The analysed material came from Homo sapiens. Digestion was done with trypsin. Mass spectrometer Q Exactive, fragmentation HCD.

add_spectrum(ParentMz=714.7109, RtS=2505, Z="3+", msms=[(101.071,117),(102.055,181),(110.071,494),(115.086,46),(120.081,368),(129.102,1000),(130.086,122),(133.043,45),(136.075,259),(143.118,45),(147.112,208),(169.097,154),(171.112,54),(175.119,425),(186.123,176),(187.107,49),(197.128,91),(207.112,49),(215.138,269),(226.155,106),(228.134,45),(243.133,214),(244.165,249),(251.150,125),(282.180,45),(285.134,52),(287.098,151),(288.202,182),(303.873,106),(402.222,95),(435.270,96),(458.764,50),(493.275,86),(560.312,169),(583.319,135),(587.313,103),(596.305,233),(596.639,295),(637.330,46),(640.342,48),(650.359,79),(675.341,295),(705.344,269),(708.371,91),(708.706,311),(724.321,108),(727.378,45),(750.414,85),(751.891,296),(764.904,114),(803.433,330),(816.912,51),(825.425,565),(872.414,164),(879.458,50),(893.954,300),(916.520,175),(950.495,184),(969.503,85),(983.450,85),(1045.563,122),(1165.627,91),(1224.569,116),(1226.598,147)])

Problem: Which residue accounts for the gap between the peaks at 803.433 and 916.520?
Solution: The interval measures 113.087 and matches leucine or isoleucine (L/I), residue mass 113.084.

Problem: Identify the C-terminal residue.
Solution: The residue is arginine (R).

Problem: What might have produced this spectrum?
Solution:
1. ELLHFSIEQEIKDQKER (high)

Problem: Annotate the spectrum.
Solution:
101.071: imm Q
102.055: a_1
110.071: imm H
120.081: imm F
175.119: y_1
215.138: a_2
243.133: b_2
251.150: LH internal
285.134: HF internal
402.222: y_6²⁺
458.764: y_7²⁺
493.275: b_4
560.312: y_4
587.313: y_9²⁺
596.305: y_14³⁺
596.639: y_14³⁺ 13C
640.342: b_5
675.341: y_5
708.371: y_11²⁺
708.706: prec-H2O³⁺
727.378: b_6
751.891: y_12²⁺
803.433: y_6
816.912: y_13-NH3²⁺
825.425: y_13²⁺
893.954: y_14²⁺
916.520: y_7
950.495: y_15²⁺
969.503: b_8
1045.563: y_8
1226.598: b_10